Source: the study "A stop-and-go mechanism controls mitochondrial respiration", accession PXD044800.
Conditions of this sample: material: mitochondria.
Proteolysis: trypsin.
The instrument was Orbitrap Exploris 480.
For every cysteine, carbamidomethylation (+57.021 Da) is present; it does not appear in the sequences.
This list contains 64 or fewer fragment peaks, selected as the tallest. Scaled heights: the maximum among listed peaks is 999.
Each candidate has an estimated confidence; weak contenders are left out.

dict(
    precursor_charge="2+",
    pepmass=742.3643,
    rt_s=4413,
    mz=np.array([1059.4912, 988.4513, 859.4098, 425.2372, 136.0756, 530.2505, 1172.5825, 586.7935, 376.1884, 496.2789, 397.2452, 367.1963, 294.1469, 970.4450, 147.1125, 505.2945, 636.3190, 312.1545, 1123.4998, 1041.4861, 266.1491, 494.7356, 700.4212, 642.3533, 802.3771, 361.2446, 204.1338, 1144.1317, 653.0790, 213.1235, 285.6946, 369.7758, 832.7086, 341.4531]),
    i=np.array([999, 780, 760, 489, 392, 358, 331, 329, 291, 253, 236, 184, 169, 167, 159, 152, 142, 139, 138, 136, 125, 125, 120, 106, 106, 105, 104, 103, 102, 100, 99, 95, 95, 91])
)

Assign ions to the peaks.
y1 147.1125 | b3-H2O 294.1469 | b3 312.1545 | y3 361.2446 | a4 397.2452 | b4 425.2372 | y9++ 494.7356 | b5 496.2789 | y5 505.2945 | y10++ 530.2505 | y11++ 586.7935 | y12++ 636.3190 | y6 642.3533 | y7 802.3771 | y8 859.4098 | y9-H2O 970.4450 | y9 988.4513 | y10-H2O 1041.4861 | y10 1059.4912 | b11 1123.4998 | y11 1172.5825

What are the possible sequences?
  [Gln->pyro-Glu]-QTVLAEGCHGSLTK (confidence 0.99)